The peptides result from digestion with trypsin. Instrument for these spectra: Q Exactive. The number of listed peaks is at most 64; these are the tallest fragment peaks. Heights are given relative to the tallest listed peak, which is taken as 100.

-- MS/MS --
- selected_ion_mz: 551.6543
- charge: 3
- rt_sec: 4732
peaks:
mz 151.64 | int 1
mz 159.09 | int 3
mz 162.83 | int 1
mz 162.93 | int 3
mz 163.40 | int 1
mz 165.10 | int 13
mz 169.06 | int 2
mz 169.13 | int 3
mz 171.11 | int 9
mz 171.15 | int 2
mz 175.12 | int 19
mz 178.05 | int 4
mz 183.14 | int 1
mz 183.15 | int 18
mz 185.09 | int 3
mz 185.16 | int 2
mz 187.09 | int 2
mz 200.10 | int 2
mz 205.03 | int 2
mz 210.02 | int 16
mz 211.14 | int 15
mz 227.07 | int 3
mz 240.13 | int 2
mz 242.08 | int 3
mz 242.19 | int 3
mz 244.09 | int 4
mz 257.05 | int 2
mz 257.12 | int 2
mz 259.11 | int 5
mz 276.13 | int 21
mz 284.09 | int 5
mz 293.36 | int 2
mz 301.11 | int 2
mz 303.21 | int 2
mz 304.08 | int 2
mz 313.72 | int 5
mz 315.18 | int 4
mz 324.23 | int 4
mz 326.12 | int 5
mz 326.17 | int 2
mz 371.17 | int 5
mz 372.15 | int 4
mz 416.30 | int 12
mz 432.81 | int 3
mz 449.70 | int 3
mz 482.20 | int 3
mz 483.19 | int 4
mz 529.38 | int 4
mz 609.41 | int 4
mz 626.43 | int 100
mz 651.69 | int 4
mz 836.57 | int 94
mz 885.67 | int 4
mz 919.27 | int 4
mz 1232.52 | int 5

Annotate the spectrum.
mz,ion
171.11,b2
175.12,y1
183.15,int PL-28
200.10,int QA
211.14,int PL
242.19,int LK
244.09,int QD
257.12,int QAG
276.13,int FQ
301.11,int GQD
303.21,y2
313.72,y5^2
324.23,int LPI
326.17,int DPL
372.15,int AGQD
416.30,y3
529.38,y4
609.41,y5-17
626.43,y5
836.57,y7

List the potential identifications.
AVFQAGQDPLPILKR
Probability correct: 99%
Lower-ranked matches: -

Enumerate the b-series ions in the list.
b2.

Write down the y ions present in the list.
y1, y2, y3, y4, y5 and y7.

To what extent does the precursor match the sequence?
Theoretical m/z 551.6543; mass error +0.1 ppm.